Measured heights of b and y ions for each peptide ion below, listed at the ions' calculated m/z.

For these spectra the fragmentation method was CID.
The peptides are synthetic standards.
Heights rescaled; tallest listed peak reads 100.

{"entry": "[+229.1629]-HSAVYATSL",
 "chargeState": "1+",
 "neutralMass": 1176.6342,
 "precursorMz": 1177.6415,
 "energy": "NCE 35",
 "mass": [367.229, 454.261, 525.298, 624.367, 787.430, 858.467, 959.515, 1046.547],
 "height": [9.0, 15.0, 39.0, 85.0, 95.0, 100.0, 60.0, 26.0],
 "assignment": ["b1", "b2", "b3", "b4", "b5", "b6", "b7", "b8"]}

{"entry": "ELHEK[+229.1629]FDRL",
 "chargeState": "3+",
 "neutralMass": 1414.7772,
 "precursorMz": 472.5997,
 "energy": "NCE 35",
 "mass": [243.134, 288.203, 380.193, 403.230, 433.750, 454.282, 507.285, 509.235, 518.803, 550.298, 564.798, 587.333, 642.849, 643.875],
 "height": [4.7, 14.0, 14.0, 11.6, 14.0, 55.8, 4.7, 7.0, 100.0, 32.6, 4.7, 48.8, 7.0, 7.0],
 "assignment": ["b2", "y2", "b3", "y3", "b5^2", "y5^2", "b6^2", "b4", "y6^2", "y4", "b7^2", "y7^2", "b8^2", "y8^2"]}

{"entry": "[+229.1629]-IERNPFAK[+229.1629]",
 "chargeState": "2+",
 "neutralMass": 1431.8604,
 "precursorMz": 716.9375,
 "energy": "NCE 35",
 "mass": [343.254, 346.221, 371.724, 376.276, 447.313, 472.297, 481.293, 493.785, 529.303, 545.814, 594.381, 628.398, 691.434, 742.441, 805.477, 839.494, 961.578, 986.562, 1057.599, 1090.621],
 "height": [8.0, 2.0, 3.0, 47.0, 23.0, 33.0, 87.0, 5.0, 13.0, 10.0, 13.0, 38.0, 100.0, 36.0, 44.0, 3.0, 23.0, 14.0, 31.0, 13.0],
 "assignment": ["b1", "y4^2", "b4^2", "y1", "y2", "b2", "y6^2", "b6^2", "b7^2", "y7^2", "y3", "b3", "y4", "b4", "y5", "b5", "y6", "b6", "b7", "y7"]}

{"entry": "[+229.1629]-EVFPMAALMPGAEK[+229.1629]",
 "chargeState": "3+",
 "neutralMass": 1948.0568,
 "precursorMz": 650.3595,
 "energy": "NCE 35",
 "mass": [365.718, 376.276, 431.239, 487.781, 505.318, 576.355, 605.350, 624.338, 633.377, 730.430, 861.470, 975.517, 1088.601, 1219.642],
 "height": [39.8, 10.3, 7.7, 2.6, 14.1, 9.0, 5.1, 1.3, 11.5, 100.0, 6.4, 9.0, 5.1, 15.4],
 "assignment": ["y5^2", "y1", "y6^2", "y7^2", "y2", "y3", "b3", "y10^2", "y4", "y5", "y6", "b7", "b8", "b9"]}

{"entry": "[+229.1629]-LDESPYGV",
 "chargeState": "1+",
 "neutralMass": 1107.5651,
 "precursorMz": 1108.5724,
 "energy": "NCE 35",
 "mass": [343.254, 435.224, 458.281, 522.256, 587.324, 674.356, 766.325, 771.409, 934.472, 991.493],
 "height": [7.0, 5.0, 62.0, 2.0, 58.0, 100.0, 4.0, 7.0, 44.0, 62.0],
 "assignment": ["b1", "y4", "b2", "y5", "b3", "b4", "y7", "b5", "b6", "b7"]}

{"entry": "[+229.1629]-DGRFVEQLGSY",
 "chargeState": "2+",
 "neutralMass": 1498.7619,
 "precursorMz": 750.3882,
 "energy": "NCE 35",
 "mass": [269.113, 326.135, 345.197, 402.219, 439.219, 467.253, 531.282, 549.783, 558.320, 567.277, 578.293, 587.825, 616.335, 659.851, 696.320, 705.388, 795.388, 804.457, 933.499, 942.457, 1061.558, 1098.558, 1155.579, 1174.642, 1231.663, 1318.695],
 "height": [5.0, 4.0, 76.0, 9.0, 4.0, 88.0, 98.0, 10.0, 13.0, 5.0, 1.0, 56.0, 96.0, 73.0, 3.0, 8.0, 1.0, 19.0, 46.0, 2.0, 32.0, 2.0, 100.0, 15.0, 14.0, 2.0],
 "assignment": ["y2", "y3", "b1", "b2", "y4", "b6^2", "b7^2", "y9^2", "b3", "y5", "y10^2", "b8^2", "b9^2", "b10^2", "y6", "b4", "y7", "b5", "b6", "y8", "b7", "y9", "y10", "b8", "b9", "b10"]}

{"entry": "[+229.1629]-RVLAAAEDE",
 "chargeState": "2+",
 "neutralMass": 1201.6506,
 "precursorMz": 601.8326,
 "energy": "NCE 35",
 "mass": [263.087, 335.234, 370.753, 386.271, 392.130, 406.271, 470.793, 485.340, 528.306, 669.461, 740.498, 811.535, 940.578, 1055.605],
 "height": [3.0, 2.0, 4.0, 2.0, 2.0, 6.0, 22.0, 1.0, 100.0, 2.0, 3.0, 5.0, 5.0, 1.0],
 "assignment": ["y2", "b4^2", "b5^2", "b1", "y3", "b6^2", "b7^2", "b2", "b8^2", "b4", "b5", "b6", "b7", "b8"]}

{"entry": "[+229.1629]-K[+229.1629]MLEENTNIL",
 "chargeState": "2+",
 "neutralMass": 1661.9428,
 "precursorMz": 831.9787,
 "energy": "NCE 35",
 "mass": [545.323, 587.428, 602.344, 652.868, 709.889, 718.469, 766.431, 960.595, 1089.638, 1203.681, 1304.728, 1418.771],
 "height": [7.0, 4.0, 7.0, 18.0, 100.0, 5.0, 86.0, 4.0, 4.0, 3.0, 2.0, 1.0],
 "assignment": ["b5^2", "b1", "b6^2", "b7^2", "b8^2", "b2", "b9^2", "b4", "b5", "b6", "b7", "b8"]}

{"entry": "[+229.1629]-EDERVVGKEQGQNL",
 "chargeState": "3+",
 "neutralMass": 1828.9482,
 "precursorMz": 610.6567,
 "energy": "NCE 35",
 "mass": [246.145, 374.203, 429.730, 431.225, 474.240, 479.264, 486.759, 507.775, 536.293, 559.283, 571.822, 603.282, 636.343, 688.326, 700.373, 728.883, 759.383, 792.913, 849.934, 858.452, 972.511],
 "height": [12.1, 4.0, 5.1, 9.1, 3.0, 4.0, 19.2, 2.0, 11.1, 18.2, 76.8, 3.0, 44.4, 17.2, 66.7, 63.6, 3.0, 100.0, 30.3, 5.1, 2.0],
 "assignment": ["y2", "y3", "b5^2", "y4", "b2", "b6^2", "y9^2", "b7^2", "y10^2", "y5", "b8^2", "b3", "b9^2", "y6", "b10^2", "b11^2", "b4", "b12^2", "b13^2", "b5", "y9"]}

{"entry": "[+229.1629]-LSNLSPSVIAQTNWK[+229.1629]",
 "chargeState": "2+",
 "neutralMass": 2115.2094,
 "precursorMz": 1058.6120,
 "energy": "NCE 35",
 "mass": [343.254, 376.276, 430.286, 544.329, 545.316, 562.355, 638.367, 657.413, 676.398, 730.409, 744.445, 777.446, 786.951, 841.498, 843.972, 887.488, 905.504, 928.530, 976.541, 1027.599, 1089.625, 1140.683, 1188.694, 1211.720, 1275.726, 1339.778, 1372.779, 1440.826, 1459.811, 1554.869, 1572.895, 1686.938, 1740.948, 1773.970],
 "height": [10.0, 24.0, 9.0, 41.0, 9.0, 17.0, 1.0, 40.0, 16.0, 3.0, 78.0, 27.0, 3.0, 4.0, 3.0, 9.0, 18.0, 16.0, 48.0, 54.0, 40.0, 36.0, 7.0, 13.0, 4.0, 12.0, 100.0, 6.0, 44.0, 12.0, 9.0, 4.0, 5.0, 15.0],
 "assignment": ["b1", "y1", "b2", "b3", "y7^2", "y2", "y9^2", "b4", "y3", "y11^2", "b5", "y4", "y12^2", "b6", "y13^2", "y14^2", "y5", "b7", "y6", "b8", "y7", "b9", "y8", "b10", "y9", "b11", "y10", "b12", "y11", "b13", "y12", "y13", "b14", "y14"]}

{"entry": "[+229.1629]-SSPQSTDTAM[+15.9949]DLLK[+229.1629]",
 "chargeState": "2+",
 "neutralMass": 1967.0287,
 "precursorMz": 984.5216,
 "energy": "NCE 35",
 "mass": [376.276, 404.234, 602.444, 629.346, 932.452, 1036.591, 1366.599, 1564.809],
 "height": [42.8, 14.3, 85.7, 14.3, 100.0, 42.8, 42.8, 14.3],
 "assignment": ["y1", "b2", "y3", "b4", "b7", "y7", "b11", "y12"]}

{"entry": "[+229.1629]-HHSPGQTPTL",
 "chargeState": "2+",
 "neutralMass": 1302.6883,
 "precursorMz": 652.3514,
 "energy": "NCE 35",
 "mass": [233.150, 330.202, 367.229, 431.250, 437.230, 487.754, 504.288, 536.280, 559.309, 586.804, 591.320, 616.330, 688.373, 713.383, 745.394, 800.415, 873.453, 937.474, 974.501],
 "height": [7.0, 43.0, 6.0, 22.0, 12.0, 30.0, 29.0, 8.0, 5.0, 77.0, 100.0, 23.0, 2.0, 74.0, 5.0, 17.0, 29.0, 6.0, 39.0],
 "assignment": ["y2", "y3", "b1", "y4", "b6^2", "b7^2", "b2", "b8^2", "y5", "b9^2", "b3", "y6", "b4", "y7", "b5", "y8", "b6", "y9", "b7"]}

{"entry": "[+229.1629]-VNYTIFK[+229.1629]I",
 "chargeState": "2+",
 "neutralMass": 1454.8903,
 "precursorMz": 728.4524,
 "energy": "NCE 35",
 "mass": [329.239, 443.282, 489.360, 507.315, 564.337, 606.345, 636.428, 662.905, 707.393, 749.512, 820.477, 850.560, 967.545, 1013.623, 1127.666],
 "height": [24.2, 20.0, 21.1, 1.1, 1.1, 28.4, 42.1, 100.0, 29.5, 20.0, 23.2, 30.5, 17.9, 20.0, 53.7],
 "assignment": ["b1", "b2", "y2", "y6^2", "y7^2", "b3", "y3", "b7^2", "b4", "y4", "b5", "y5", "b6", "y6", "y7"]}

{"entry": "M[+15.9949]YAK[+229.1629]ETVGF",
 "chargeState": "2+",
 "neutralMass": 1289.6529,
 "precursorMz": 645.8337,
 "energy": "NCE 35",
 "mass": [223.108, 311.106, 322.176, 370.204, 382.143, 423.224, 434.725, 455.266, 485.249, 490.784, 534.784, 552.266, 563.294, 572.316, 739.401, 868.444, 909.524, 969.491, 980.561, 1068.560],
 "height": [4.3, 9.6, 7.4, 8.5, 9.6, 5.3, 18.1, 3.2, 20.2, 8.5, 100.0, 7.4, 81.9, 34.0, 13.8, 16.0, 14.9, 18.1, 13.8, 3.2],
 "assignment": ["y2", "b2", "y3", "b4^2", "b3", "y4", "b5^2", "y6^2", "b6^2", "y7^2", "b7^2", "y5", "b8^2", "y8^2", "b4", "b5", "y6", "b6", "y7", "b7"]}